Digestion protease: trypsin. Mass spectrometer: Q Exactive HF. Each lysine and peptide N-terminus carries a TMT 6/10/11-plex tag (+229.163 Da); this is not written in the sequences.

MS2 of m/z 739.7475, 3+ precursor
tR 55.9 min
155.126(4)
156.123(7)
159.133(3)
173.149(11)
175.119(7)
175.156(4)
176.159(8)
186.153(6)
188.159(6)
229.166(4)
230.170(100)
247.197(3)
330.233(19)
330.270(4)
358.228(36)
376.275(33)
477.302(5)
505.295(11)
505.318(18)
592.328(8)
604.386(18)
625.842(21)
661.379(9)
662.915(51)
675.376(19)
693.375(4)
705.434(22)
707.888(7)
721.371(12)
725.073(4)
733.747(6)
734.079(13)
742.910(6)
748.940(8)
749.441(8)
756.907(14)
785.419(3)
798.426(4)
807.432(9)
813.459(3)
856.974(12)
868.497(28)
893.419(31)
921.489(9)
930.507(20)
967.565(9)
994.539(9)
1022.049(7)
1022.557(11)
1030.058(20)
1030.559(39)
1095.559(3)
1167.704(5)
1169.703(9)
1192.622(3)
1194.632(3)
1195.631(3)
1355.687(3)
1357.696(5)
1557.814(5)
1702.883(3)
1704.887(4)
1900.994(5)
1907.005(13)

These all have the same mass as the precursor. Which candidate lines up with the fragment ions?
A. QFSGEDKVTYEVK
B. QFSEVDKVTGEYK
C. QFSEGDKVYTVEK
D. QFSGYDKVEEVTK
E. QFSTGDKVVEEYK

C

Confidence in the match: confident, 99%
Annotation: y1 376.28 | y2 505.32 | y3 604.39 | y4 705.43 | y5 868.50 | y6 967.57 | y7(2+) 662.92 | y9(2+) 748.94 | y10(2+) 813.46 | y12(2+) 930.51 | b1 358.23 | b2 505.30 | b3 592.33 | b4 721.37 | b6 893.42 | b7(2+) 625.84 | b8(2+) 675.38 | b9(2+) 756.91 | b10(2+) 807.43 | b12(2+) 921.49 | b10-18(2+) 798.43 | a1 330.23 | a2 477.30 | a4 693.38 | precursor-18(3+) 733.75 | precursor-17(3+) 734.08 | cleaved tag 230.17 | y9(2+)+i 749.44